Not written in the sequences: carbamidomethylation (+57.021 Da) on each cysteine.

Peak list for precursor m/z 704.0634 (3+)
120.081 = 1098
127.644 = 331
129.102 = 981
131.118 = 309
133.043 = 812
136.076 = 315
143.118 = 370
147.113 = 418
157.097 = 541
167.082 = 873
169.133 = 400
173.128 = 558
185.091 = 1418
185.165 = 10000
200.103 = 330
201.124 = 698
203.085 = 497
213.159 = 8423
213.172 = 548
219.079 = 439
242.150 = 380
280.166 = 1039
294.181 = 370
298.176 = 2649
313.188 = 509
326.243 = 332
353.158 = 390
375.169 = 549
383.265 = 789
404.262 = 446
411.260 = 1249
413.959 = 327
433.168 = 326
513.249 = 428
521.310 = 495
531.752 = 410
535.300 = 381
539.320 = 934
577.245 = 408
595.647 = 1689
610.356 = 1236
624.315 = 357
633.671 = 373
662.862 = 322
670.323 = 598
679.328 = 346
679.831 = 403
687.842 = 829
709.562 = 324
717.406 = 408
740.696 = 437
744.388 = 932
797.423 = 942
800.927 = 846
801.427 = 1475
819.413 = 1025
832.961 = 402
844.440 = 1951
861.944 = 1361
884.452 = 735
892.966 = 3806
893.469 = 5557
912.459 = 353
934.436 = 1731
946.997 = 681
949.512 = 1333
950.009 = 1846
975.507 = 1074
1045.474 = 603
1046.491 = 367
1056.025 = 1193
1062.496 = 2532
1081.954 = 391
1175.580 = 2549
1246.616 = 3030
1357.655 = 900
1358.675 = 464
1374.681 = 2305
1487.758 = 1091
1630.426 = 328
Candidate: LVLPSLLQALQDDNWRTK
Confidence: 0.99
Elemental formula: C95H156N26O28; Bond coverage: 13 of 17; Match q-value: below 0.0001; Organism: Trichoplusia ni; Stretches of unproven order: L1-V2, D13-W15, R16-T17
Assigned peaks: y1-H2O 129.102, y1 147.113, int(PS-CO) 157.097, int(PS-H2O) 167.082, int(SL-CO) 173.128, int(PS) 185.091, a2 185.165, int(QA) 200.103, int(SL) 201.124, b2 213.159, int(LQ) 242.150, int(LPS-H2O) 280.166, int(LPS) 298.176, int(LQA) 313.188, b3 326.243, y3 404.262, int(LPSL) 411.260, y8^2+ 531.752, int(PSLLQ) 539.320, y15^3+ 595.647, int(PSLLQA) 610.356, y11-NH3^2+ 679.328, y11-NH3^2+ M+1 679.831, y11^2+ 687.842, y12^2+ 744.388, y13^2+ 800.927, y13^2+ M+1 801.427, y6 819.413, y14^2+ 844.440, y15-NH3^2+ 884.452, y15^2+ 892.966, y15^2+ M+1 893.469, y7 934.436, y16^2+ 949.512, y16^2+ M+1 950.009, y8-NH3 1045.474, y8 1062.496, y9 1175.580, y10 1246.616, y11-NH3 1357.655, y11 1374.681, y12 1487.758

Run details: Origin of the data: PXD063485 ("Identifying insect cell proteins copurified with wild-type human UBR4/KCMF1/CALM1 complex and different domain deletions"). Sampled organism(s): Trichoplusia ni. Experimental condition: strain: High Five cells; material: purified recombinant human UBR4/KCMF1/CALM1 complex with copurified insect proteins; extract: HisTrap affinity and size-exclusion purification. Protein digestion was performed with trypsin. For these measurements the instrument was Orbitrap Exploris 480 and fragmentation was done by HCD.